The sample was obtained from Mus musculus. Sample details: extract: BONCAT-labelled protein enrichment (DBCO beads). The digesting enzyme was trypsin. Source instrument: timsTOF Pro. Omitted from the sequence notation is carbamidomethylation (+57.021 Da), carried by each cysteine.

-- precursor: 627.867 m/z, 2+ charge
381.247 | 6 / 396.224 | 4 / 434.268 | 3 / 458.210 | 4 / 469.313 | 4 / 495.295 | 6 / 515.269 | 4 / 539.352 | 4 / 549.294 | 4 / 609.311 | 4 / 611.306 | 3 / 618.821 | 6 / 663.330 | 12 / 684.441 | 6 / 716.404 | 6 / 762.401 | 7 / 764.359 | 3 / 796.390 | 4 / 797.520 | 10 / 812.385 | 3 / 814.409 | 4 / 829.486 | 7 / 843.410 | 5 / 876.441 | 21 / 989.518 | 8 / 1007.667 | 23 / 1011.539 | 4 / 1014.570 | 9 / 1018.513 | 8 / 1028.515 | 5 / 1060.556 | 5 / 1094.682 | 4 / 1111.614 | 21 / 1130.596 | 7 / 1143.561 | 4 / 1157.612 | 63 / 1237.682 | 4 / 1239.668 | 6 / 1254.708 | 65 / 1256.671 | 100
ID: CSPIISKPKPK
Confidence: 0.75
Not ruled out: n/a
Fragment annotation: {"458.210": "b4", "469.313": "y4", "684.441": "y6", "797.520": "y7", "1007.667": "y9", "1094.682": "y10"}